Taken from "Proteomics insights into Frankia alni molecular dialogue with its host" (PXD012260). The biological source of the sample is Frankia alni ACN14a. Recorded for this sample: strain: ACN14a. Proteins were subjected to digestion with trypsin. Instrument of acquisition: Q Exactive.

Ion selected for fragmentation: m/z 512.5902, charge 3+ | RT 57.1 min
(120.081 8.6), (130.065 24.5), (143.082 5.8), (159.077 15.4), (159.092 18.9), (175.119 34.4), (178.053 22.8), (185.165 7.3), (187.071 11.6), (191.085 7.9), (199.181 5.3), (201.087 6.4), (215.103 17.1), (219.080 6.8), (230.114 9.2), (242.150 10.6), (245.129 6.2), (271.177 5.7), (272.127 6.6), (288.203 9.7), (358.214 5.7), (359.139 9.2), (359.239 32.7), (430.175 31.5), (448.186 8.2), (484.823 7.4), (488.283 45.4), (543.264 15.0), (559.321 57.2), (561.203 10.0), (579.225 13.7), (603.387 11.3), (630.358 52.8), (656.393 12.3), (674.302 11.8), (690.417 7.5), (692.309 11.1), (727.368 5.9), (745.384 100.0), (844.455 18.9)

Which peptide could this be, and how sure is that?
MSMTGALVDAAEALR
Posterior probability: 99%
Competing matches: none close

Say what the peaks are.
internal-AA at 143.082; internal-TG at 159.077; y1 at 175.119; internal-DA at 187.071; a2 at 191.085; internal-AE at 201.087; internal-VD at 215.103; b2 at 219.080; internal-TGA at 230.114; internal-GAL at 242.150; y2-NH3 at 271.177; y2 at 288.203; y3 at 359.239; y4 at 488.283; y5 at 559.321; b6 at 579.225; y6 at 630.358; b7-H2O at 674.302; b7 at 692.309; y7-H2O at 727.368; y7 at 745.384; y8 at 844.455

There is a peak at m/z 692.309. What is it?
m/z: 692.309 | Ion: b7 | Description: the first 7 residues (MSMTGAL), charge 1+

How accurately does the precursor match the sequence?
From the calculated m/z, 512.5901, an error of +0.3 ppm follows.